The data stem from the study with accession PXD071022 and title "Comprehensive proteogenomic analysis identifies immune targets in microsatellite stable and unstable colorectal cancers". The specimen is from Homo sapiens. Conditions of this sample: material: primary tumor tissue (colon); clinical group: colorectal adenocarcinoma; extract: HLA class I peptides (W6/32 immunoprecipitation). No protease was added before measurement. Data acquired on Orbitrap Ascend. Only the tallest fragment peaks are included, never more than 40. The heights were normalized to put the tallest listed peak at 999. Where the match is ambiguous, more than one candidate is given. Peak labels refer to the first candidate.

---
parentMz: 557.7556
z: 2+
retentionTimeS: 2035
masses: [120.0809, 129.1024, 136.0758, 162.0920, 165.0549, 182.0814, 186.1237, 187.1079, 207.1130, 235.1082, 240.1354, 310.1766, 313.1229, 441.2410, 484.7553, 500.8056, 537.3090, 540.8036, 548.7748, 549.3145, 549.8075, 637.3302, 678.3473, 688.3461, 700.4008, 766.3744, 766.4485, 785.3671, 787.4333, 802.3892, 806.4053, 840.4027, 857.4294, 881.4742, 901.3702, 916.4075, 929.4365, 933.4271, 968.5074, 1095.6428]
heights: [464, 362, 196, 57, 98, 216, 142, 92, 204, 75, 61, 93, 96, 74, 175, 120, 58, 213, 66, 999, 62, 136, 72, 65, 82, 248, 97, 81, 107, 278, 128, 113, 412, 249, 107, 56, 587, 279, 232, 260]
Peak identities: y1 +Y = 182.08, y2 +M = 313.12, b6 = 688.35, b7 +N = 802.39, b8 +M = 933.43, b7-NH3 = 785.37, b8-NH3 = 916.41, imm. Y = 136.08
Rank 1: KKNDMANMY - 90%
Modified residues: none
Calculated mass: 1113.4947 Da
Explained intensity: 17%
Cleavages seen: 3 of 8
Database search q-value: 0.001
From protein: Cullin-2 (CUL2, Q13617)
Position in protein: 290-298
Protein's organism: Homo sapiens
Precursor neutral mass: 1113.497 Da
Probable second peptide in the scan: FSDSKIQKY (2+), giving b2 = 235.11, y2 = 310.18, b6 = 678.35, y6 = 766.45, b7 = 806.41, y7 = 881.47, y8 = 968.51